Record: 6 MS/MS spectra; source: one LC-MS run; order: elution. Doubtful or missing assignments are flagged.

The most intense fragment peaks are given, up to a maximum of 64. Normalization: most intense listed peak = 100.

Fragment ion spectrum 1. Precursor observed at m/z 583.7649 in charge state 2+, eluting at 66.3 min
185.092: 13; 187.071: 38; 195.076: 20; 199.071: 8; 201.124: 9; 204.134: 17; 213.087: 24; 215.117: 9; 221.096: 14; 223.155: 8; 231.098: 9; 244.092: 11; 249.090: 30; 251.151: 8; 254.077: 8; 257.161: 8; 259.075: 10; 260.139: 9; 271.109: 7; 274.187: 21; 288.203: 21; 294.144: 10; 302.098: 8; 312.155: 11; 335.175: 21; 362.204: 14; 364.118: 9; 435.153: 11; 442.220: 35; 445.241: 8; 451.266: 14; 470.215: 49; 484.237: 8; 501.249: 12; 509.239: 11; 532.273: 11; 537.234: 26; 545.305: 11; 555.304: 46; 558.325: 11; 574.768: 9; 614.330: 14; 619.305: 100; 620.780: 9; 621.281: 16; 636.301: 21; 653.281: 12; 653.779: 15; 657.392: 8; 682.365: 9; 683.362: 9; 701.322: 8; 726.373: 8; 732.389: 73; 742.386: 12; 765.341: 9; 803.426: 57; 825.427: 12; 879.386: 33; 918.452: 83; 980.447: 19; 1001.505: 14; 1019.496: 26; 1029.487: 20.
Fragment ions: 879.386 -> y8, 537.234 -> y5, 335.175 -> y3, 636.301 -> y6, 204.134 -> y2, 765.341 -> y7, 260.139 -> a2
Putative IDs:
* WTNEVSDMGK (90%)
Probable co-eluting peptide: M(+15.99)TDALSEEVR [z=2] - 249.090 -> b2, 274.187 -> y2, 364.118 -> b3, 435.153 -> b4, 532.273 -> y4, 619.305 -> y5, 732.389 -> y6, 803.426 -> y7, 918.452 -> y8, 1019.496 -> y9

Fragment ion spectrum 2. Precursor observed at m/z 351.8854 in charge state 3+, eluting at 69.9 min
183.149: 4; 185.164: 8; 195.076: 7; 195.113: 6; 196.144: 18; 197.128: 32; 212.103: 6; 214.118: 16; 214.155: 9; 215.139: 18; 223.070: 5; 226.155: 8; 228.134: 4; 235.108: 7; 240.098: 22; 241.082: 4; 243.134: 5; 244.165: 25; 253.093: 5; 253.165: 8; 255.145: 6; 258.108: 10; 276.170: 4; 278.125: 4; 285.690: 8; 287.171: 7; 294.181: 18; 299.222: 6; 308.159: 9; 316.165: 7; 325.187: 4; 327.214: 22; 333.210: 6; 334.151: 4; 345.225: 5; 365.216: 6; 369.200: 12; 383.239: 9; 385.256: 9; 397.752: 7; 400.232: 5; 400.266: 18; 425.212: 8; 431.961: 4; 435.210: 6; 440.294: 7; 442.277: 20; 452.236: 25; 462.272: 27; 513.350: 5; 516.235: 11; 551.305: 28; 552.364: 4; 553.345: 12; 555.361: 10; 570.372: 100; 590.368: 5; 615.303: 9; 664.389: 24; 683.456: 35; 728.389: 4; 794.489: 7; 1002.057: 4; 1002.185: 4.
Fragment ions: 570.372 -> y5, 683.456 -> y6, 462.272 -> y8-NH3^2+, 244.165 -> y2, 327.214 -> GLR internal, 215.139 -> a2, 400.266 -> y3, 553.345 -> y5-NH3, 383.239 -> y3-NH3, 226.155 -> y2-H2O, 285.690 -> y5^2+, 794.489 -> y7-NH3, 397.752 -> y7-NH3^2+, 513.350 -> y4, 243.134 -> b2
Putative IDs:
* LEQIGLRPK (99%)
Probable co-eluting peptide: IGGVLVM(+15.99)GHR [z=3] - 228.134 -> b3, 369.200 -> y3, 516.235 -> y4, 615.303 -> y5, 728.389 -> y6

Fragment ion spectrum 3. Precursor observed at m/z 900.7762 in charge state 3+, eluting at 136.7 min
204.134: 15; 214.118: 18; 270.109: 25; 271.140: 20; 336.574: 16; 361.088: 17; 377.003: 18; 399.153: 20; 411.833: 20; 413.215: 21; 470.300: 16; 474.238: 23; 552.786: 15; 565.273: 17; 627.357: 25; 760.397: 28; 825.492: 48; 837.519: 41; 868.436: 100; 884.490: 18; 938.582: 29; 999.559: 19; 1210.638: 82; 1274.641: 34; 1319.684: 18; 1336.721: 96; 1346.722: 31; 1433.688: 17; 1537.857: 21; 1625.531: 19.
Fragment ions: 1336.721 -> y12, 825.492 -> y7, 938.582 -> y8, 627.357 -> y5, 270.109 -> PGD internal, 399.153 -> PGDE internal, 1319.684 -> y12-NH3
Putative IDs:
* IAADGGM(+15.99)NATLWM(+15.99)PGDEIVVQQPVR (60%)

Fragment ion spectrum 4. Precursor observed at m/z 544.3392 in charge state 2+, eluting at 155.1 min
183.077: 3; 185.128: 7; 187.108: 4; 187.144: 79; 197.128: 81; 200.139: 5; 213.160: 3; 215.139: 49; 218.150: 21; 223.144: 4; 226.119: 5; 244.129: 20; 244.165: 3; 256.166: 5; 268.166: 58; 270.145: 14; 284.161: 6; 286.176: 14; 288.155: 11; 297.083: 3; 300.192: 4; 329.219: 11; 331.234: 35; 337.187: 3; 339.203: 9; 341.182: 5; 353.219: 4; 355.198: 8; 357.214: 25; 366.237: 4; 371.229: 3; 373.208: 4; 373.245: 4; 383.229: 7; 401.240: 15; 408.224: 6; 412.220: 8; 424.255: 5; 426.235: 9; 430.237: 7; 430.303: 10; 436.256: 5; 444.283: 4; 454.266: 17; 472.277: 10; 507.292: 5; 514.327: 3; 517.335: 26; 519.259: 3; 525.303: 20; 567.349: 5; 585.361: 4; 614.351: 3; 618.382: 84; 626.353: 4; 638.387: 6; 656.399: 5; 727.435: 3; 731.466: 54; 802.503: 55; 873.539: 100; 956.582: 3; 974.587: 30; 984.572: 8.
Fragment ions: 268.166 -> b3-H2O, 802.503 -> y7, 974.587 -> y9, 357.214 -> y3-H2O, 286.176 -> b3, 185.128 -> b2, 656.399 -> y6-H2O, 956.582 -> y9-H2O
Putative IDs:
* LATKVSLVEK (85%)

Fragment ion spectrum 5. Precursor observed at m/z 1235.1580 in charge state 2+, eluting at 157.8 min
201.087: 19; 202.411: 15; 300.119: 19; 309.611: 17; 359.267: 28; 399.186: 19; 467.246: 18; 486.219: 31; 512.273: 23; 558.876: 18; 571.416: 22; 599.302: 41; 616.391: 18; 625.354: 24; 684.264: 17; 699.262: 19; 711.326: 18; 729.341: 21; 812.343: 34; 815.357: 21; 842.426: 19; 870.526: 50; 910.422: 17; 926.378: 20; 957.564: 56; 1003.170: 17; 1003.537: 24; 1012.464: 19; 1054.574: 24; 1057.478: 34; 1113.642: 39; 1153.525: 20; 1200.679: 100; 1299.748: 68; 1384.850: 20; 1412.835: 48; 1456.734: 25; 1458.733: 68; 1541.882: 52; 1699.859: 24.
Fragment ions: 1200.679 -> y12, 1299.748 -> y13, 957.564 -> y9, 1541.882 -> y15, 870.526 -> y8, 1412.835 -> y14, 1113.642 -> y11, 812.343 -> b8-NH3, 1057.478 -> b10, 359.267 -> y3, 625.354 -> PSDVIL internal, 512.273 -> PSDVI internal, 571.416 -> y5, 1153.525 -> b11-NH3, 300.119 -> PSD internal, 399.186 -> PSDV internal, 910.422 -> b9-H2O
Putative IDs:
* IGLSDDNNVEIVSGVSPSDVILVK (90%)

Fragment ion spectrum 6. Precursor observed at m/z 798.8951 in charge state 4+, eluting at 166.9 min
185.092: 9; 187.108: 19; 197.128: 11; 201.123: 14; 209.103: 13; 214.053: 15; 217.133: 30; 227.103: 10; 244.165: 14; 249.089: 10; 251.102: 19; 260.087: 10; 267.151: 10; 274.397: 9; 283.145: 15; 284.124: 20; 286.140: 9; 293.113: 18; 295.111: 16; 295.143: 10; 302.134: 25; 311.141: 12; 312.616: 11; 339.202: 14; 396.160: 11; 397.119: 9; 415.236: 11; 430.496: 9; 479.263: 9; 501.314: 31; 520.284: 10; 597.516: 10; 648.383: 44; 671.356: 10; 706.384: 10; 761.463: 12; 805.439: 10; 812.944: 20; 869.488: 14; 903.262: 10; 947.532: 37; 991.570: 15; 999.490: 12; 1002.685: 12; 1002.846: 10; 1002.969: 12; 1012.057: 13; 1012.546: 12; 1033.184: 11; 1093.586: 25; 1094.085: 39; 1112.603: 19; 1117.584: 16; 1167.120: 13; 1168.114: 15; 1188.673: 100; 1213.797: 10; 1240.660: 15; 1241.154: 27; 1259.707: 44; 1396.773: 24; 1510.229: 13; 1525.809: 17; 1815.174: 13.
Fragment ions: 1188.673 -> y10, 648.383 -> y5, 1259.707 -> y11, 1094.085 -> y19^2+ M+1, 947.532 -> y17^2+, 501.314 -> y4, 1241.154 -> y21^2+ M+1, 1093.586 -> y19^2+, 302.134 -> b3, 1396.773 -> y12, 812.944 -> y14^2+, 284.124 -> b3-H2O, 187.108 -> b2, 293.113 -> YE internal, 1525.809 -> y13, 295.111 -> M(+15.99)F internal, 1240.660 -> y21^2+, 283.145 -> FY-CO internal, 244.165 -> y2, 869.488 -> y15^2+, 1167.120 -> y20^2+, 1012.057 -> y18^2+, 209.103 -> HA internal, 311.141 -> FY internal, 761.463 -> y6, 396.160 -> TM(+15.99)F internal, 249.089 -> TM(+15.99) internal, 267.151 -> FF-CO internal, 295.143 -> FF internal, 286.140 -> EGV internal, 479.263 -> LVEH internal
Putative IDs:
* VSDYTM(+15.99)FFYEGVLVEHAPTTQLFTRPK (99%)

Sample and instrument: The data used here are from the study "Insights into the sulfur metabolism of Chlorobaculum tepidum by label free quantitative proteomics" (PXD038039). Material from Chlorobaculum tepidum TLS was analysed. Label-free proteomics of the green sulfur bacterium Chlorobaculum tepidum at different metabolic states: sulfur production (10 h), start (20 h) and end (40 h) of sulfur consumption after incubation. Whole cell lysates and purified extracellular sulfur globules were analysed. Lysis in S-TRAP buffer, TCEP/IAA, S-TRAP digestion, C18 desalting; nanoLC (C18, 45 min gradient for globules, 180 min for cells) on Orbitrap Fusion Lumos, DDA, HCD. Experimental condition: material: whole cell lysate; time: 20 hours post incubation. The proteins were cleaved with trypsin. Fragmented by HCD.